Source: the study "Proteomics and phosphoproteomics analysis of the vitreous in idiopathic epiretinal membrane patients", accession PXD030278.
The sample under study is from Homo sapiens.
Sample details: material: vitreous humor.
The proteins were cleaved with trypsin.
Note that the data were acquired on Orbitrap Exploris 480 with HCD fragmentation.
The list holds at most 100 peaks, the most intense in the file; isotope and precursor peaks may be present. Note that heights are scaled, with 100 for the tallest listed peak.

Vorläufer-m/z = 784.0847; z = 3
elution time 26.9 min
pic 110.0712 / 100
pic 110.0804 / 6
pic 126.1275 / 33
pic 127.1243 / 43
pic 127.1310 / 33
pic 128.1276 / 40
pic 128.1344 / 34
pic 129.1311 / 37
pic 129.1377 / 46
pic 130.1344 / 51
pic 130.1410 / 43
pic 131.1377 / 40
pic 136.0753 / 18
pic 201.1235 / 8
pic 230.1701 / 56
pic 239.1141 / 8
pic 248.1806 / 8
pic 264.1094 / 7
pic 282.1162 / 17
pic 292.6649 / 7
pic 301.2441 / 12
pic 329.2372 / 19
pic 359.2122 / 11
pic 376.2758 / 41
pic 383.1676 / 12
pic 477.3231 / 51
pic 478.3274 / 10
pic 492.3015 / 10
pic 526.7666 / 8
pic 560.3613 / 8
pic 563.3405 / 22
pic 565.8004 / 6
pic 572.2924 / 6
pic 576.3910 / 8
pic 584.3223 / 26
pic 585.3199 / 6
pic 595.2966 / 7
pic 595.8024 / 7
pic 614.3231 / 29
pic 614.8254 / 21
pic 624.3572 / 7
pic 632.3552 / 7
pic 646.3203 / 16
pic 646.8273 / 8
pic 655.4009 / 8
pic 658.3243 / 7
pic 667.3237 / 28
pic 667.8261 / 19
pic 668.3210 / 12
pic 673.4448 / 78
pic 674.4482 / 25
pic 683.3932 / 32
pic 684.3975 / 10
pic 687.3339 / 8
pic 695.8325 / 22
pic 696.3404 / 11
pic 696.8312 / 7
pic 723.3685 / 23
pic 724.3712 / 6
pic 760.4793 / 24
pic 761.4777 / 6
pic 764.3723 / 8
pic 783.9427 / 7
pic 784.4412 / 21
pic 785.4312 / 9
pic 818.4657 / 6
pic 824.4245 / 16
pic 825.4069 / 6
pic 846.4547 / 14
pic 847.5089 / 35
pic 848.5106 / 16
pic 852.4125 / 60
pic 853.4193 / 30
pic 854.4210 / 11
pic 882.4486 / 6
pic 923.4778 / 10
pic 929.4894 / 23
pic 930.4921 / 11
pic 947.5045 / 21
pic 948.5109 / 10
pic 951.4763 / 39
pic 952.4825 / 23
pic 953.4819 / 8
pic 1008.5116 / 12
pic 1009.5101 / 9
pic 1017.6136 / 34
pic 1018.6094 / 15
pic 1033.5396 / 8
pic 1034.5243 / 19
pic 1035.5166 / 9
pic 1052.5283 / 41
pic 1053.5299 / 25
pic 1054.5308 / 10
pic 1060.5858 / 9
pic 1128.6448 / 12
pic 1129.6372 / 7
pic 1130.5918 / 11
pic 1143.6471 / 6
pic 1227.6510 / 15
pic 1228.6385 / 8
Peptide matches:
1. [+229.1629]-VYAC[+57.0215]EVTH[+15.9949]QGLSSPVTK[+229.1629] - 70%
2. none of these - 30%
Matched peaks:
- imm H, 110.0712
- reporter, 126.1275
- reporter, 127.1243
- reporter, 127.1310
- reporter, 128.1276
- reporter, 128.1344
- reporter, 129.1311
- reporter, 129.1377
- reporter, 130.1344
- reporter, 130.1410
- reporter, 131.1377
- imm Y, 136.0753
- VT internal, 201.1235
- tag ion, 230.1701
- a1, 301.2441
- b1, 329.2372
- y1, 376.2758
- TH[+15.9949]Q internal, 383.1676
- y2, 477.3231
- y2 isotope, 478.3274
- b2, 492.3015
- b3, 563.3405
- y3, 576.3910
- b9-H2O++, 658.3243
- b9++, 667.3237
- b9++ isotope, 667.8261
- y4, 673.4448
- y4 isotope, 674.4482
- b10++, 695.8325
- b10++ isotope, 696.3404
- b4, 723.3685
- b4 isotope, 724.3712
- y5, 760.4793
- y5 isotope, 761.4777
- y6, 847.5089
- y6 isotope, 848.5106
- b5, 852.4125
- b5 isotope, 853.4193
- b5 2nd isotope, 854.4210
- b6, 951.4763
- b6 isotope, 952.4825
- b6 2nd isotope, 953.4819
- y8, 1017.6136
- y8 isotope, 1018.6094
- b7-H2O, 1034.5243
- b7, 1052.5283
- b7 isotope, 1053.5299
- b7 2nd isotope, 1054.5308
- y9-NH3, 1128.6448